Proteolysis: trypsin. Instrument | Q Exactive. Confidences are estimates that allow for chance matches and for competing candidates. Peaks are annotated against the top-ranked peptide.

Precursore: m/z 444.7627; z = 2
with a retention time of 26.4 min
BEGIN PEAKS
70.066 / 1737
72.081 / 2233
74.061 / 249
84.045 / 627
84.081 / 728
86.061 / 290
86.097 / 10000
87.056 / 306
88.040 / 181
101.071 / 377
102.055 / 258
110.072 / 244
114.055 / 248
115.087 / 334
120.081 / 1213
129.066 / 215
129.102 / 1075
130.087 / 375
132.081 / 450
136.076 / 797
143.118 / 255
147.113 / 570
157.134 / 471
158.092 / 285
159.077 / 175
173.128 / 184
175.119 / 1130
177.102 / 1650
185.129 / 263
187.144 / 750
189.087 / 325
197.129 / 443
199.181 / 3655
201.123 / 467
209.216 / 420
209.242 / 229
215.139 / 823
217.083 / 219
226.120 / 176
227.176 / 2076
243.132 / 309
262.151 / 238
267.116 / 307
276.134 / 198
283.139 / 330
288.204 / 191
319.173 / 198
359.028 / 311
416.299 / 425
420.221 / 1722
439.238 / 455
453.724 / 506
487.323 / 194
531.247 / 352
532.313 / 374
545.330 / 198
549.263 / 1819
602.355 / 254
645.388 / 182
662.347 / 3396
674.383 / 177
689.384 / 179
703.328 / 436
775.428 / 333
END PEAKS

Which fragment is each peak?
175.119 is y1; 319.173 is y3; 420.221 is y4; 549.263 is y5; 662.347 is y6; 775.428 is y7; 227.176 is b2; 158.092 is y1-NH3; 531.247 is y5-H2O; 199.181 is a2; 189.087 is int TS; 215.139 is int LE-CO; 243.132 is int LE; 74.061 is immonium T; 84.045 is immonium E-H2O; 86.097 is immonium L/I; 102.055 is immonium E

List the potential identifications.
LLLETSGR (prob. 99%)

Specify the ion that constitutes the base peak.
m/z 86.097 is identified as immonium L/I, representing the immonium ion of leucine or isoleucine.

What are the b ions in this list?
b2.